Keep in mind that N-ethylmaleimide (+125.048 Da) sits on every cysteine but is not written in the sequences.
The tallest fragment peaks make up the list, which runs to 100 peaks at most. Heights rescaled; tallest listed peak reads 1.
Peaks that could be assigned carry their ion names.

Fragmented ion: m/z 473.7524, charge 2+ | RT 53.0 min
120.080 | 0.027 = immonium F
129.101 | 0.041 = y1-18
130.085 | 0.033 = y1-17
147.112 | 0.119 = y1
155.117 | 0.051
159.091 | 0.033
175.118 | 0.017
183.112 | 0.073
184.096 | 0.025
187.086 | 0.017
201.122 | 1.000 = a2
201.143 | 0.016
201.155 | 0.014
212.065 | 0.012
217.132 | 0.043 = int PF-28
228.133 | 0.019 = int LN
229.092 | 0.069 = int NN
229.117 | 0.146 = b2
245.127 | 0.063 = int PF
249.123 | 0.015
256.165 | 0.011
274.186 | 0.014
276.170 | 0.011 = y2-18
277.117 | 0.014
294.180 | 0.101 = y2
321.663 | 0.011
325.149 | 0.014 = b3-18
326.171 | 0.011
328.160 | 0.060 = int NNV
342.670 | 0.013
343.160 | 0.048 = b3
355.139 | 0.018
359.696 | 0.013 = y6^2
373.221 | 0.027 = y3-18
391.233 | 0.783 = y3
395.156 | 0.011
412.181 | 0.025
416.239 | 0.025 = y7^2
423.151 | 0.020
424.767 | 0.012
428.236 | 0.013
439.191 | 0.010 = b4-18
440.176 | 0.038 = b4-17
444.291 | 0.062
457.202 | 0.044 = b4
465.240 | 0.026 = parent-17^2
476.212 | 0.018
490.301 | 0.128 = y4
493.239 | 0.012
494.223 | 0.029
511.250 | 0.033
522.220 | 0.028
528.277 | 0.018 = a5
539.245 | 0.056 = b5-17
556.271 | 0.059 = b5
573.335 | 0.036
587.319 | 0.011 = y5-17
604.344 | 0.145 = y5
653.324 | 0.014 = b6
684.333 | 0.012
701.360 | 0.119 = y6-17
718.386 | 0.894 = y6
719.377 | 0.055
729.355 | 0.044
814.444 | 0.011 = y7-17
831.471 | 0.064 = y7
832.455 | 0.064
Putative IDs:
- DLNNVPFK - secure
Mods: none
Molecular formula: C43H67N11O13
Precursor error: -1.8 ppm
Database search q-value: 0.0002
Order not shown by the fragments: none

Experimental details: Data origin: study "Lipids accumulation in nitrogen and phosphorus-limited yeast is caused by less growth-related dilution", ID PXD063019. Organisms in this study: Yarrowia lipolytica and Rhodotorula toruloides. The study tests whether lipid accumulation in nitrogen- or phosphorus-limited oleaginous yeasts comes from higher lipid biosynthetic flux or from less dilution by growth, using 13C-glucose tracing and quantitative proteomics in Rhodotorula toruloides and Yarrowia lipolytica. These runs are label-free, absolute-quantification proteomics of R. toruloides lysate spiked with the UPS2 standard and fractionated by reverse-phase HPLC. Experimental condition: strain: IFO0880; material: cells; method: label-free data-dependent acquisition, Orbitrap Fusion Lumos. The sample was digested using trypsin. Fragmentation mode: HCD.